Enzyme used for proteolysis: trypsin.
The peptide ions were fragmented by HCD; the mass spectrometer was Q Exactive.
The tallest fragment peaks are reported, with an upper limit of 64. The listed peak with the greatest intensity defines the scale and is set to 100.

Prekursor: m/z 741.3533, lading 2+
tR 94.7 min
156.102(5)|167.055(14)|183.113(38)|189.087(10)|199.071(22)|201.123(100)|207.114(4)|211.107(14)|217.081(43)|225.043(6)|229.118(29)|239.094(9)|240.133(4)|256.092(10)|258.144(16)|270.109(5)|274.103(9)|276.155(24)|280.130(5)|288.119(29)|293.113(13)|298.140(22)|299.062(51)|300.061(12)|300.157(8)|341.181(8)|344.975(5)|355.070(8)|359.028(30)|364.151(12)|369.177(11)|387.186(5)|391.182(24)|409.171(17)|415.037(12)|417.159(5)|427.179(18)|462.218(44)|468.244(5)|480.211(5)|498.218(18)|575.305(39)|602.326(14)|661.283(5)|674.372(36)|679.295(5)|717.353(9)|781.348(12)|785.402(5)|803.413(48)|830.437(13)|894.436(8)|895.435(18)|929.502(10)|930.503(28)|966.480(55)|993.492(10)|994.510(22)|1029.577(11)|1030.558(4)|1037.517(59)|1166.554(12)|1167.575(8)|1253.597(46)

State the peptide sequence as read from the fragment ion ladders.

A precursor at m/z 741.3533 with charge 2+ means a neutral mass of 1480.692 Da.

The y ions, taken from the C-terminus, build up from water plus a proton (19.018):
y2 276.155: +257.137 = possibly E + K, or R + T
y3 391.182: +115.027 = D
y4 462.218: +71.036 = A
y5 575.305: +113.087 = L/I
y6 674.372: +99.067 = V
y7 803.413: +129.041 = E
y8 966.480: +163.067 = Y
y9 1037.517: +71.037 = A
y10 1166.554: +129.037 = E
y11 1253.597: +87.043 = S
Last y ion to whole peptide (MH+): 228.10 = possibly D + L/I, or E + V, or M + P, or N + N

b ladder, read from the N-terminal end, beginning with a proton (1.007):
b2 229.118: +228.111 = possibly D + L/I, or E + V, or M + P
b? 679.295: +450.177 = a stretch that the mass alone does not identify

Partial sequence: [228.111]SEAYEVLAD[257.137]. L = Leu or Ile.

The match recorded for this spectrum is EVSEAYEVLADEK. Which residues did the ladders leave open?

- EV: calculated 228.111, observed 228.111
- EK: calculated 257.138, observed 257.137
Calculated mass 1480.693 Da; observed 1480.692 Da.

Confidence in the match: high, 99%
Assigned peaks: 201.123 -> a2; 1037.517 -> y9; 966.480 -> y8; 803.413 -> y7; 1253.597 -> y11; 462.218 -> y4; 217.081 -> int. SE; 575.305 -> y5; 674.372 -> y6; 288.119 -> int. SEA; 229.118 -> b2; 276.155 -> y2; 391.182 -> y3; 298.140 -> b3-H2O; 199.071 -> int. SE-H2O; 427.179 -> b4-H2O; 498.218 -> b5-H2O; 258.144 -> y2-H2O; 211.107 -> b2-H2O; 293.113 -> int. YE; 1166.554 -> y10; 364.151 -> int. EAY; 189.087 -> int. SE-CO; 300.157 -> int. LAD; 679.295 -> b6; 387.186 -> int. VSEA; 785.402 -> y7-H2O; 270.109 -> int. SEA-H2O; 661.283 -> b6-H2O